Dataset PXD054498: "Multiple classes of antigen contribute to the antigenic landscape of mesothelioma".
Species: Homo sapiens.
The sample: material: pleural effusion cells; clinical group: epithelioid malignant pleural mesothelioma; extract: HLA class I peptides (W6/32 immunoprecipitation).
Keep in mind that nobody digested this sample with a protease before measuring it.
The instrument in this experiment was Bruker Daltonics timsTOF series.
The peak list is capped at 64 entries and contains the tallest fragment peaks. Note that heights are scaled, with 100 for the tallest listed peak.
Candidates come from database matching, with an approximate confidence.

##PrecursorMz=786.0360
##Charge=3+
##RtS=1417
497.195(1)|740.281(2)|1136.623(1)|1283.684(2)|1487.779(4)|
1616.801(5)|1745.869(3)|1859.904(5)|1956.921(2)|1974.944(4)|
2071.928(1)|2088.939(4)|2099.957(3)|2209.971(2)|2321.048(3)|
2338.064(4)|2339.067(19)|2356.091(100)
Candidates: {"(pyro)-QGVNDNEEGFFSARGHRPLDK": 0.90}
Molecular formula: C101H150N32O34
Protein match: Fibrinogen beta chain (FGB, P02675)
Protein's organism: Homo sapiens
Precursor neutral mass: 2355.086 Da
Order not shown by the fragments: Q1-V3, G9-F10, S12-D20
Peak identities:
497.195  b5
740.281  b7
1136.623  y10
1283.684  y11
1487.779  y13
1616.801  y14
1745.869  y15
1859.904  y16
1956.921  y17-H2O
1974.944  y17
2071.928  y18-NH3
2088.939  y18
2209.971  b20
2356.091  prec